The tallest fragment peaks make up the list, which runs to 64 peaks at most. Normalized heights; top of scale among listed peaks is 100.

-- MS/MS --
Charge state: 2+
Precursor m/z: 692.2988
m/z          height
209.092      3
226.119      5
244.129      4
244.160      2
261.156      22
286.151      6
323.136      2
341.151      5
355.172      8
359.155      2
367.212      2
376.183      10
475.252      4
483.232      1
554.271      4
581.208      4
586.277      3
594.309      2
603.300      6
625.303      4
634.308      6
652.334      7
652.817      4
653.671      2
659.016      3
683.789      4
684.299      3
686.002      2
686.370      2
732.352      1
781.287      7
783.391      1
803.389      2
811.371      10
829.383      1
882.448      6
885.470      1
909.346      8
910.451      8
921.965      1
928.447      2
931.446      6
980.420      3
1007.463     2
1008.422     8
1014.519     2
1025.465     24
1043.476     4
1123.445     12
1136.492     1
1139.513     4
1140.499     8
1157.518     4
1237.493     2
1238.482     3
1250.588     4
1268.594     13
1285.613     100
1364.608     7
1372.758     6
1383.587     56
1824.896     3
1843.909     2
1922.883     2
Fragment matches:
y2 +NK 261.156
y3 +D 376.183
y4 +V 475.252
y6 +EQ 732.352
y7 +A 803.389
y9 +GA 931.446
b2 +RE 286.151
b5 +S[Phospho]GA 581.208
b7 +AE 781.287
b8 +Q 909.346
b9 +V 1008.422
b10 +D 1123.445
b11 +N 1237.493
y2-NH3 244.129
y3-NH3 359.155
y5-NH3 586.277
b3-H3PO4 355.172
b5-H3PO4 483.232
b6-H3PO4 554.271
b8-H3PO4 811.371
b10-H3PO4 1025.465
b11-H3PO4 1139.513
a9 980.420
precursor-NH3 2+ 683.789
precursor 1383.587
Ranking:
1. RES[Phospho]GAAEQVDNK, probability 99%
PTMs: phosphorylation on S3 | Elemental formula: C51H87N18O25P | Error: +0.2 ppm | Explained intensity: 48% | Bond coverage: 9 of 11 | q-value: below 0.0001 | Species: Homo sapiens | Observed mass: 1382.583 Da

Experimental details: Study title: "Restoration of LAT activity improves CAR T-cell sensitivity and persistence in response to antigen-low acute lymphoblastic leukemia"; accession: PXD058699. Taxonomy: Homo sapiens. The proteins underwent trypsin digestion. The peptides were measured on Q Exactive HF-X. The software merged each recognised isotope cluster into one peak at charge 1.